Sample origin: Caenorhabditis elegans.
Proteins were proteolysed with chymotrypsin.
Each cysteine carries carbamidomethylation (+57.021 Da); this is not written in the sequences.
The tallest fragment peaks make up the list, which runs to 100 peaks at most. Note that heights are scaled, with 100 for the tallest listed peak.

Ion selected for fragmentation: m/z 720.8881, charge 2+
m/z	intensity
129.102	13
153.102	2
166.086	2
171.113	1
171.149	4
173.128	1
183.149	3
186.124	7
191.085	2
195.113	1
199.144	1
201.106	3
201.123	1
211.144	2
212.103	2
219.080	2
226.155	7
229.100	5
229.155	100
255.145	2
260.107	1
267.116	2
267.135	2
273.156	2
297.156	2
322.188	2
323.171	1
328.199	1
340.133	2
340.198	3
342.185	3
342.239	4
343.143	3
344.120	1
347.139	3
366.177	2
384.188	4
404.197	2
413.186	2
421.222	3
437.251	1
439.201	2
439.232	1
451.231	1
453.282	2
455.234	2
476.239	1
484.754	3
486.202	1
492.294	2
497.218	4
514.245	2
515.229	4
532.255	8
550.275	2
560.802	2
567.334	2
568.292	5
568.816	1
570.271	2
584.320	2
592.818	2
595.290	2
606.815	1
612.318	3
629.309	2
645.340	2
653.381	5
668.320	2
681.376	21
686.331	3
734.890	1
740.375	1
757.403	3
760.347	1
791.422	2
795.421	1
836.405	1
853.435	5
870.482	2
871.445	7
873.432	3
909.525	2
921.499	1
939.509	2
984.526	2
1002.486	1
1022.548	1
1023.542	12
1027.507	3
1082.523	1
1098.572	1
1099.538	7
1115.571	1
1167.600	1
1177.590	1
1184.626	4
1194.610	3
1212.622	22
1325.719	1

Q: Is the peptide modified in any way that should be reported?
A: Negative.

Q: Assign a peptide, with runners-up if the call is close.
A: {"GKSMQPKNPMLPL": "98%"}

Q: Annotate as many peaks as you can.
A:
y2 229.155
y3 342.239
y8 909.525
b2 186.124
b3 273.156
b4 404.197
b5 532.255
b6 629.309
b7 757.403
b8 871.445
b9(2+) 484.754
b10 1099.538
b10(2+) 550.275
b11 1212.622
b11(2+) 606.815
y2-H2O 211.144
b3-H2O 255.145
b5-H2O 514.245
b5-NH3 515.229
b7-NH3 740.375
b8-H2O 853.435
b9-NH3(2+) 476.239
b11-H2O 1194.610
a11 1184.626
internal SM-CO 191.085
internal PM-CO 201.106
internal NP 212.103
internal SM 219.080
internal PK 226.155
internal PM 229.100
internal MQ 260.107
internal PKN 340.198
internal PML 342.185
internal NPM 343.143
internal SMQ 347.139
internal PKNP 437.251
internal PKNPM 568.292
internal PKNPML 681.376

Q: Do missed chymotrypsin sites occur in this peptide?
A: Missed sites: 0.

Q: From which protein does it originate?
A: Hydroxyacid-oxoacid transhydrogenase, mitochondrial (hphd-1, Q9U2M4), residues 166 to 178.

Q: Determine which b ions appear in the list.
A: b2, b3, b4, b5, b6, b7, b8, b9, b10 and b11.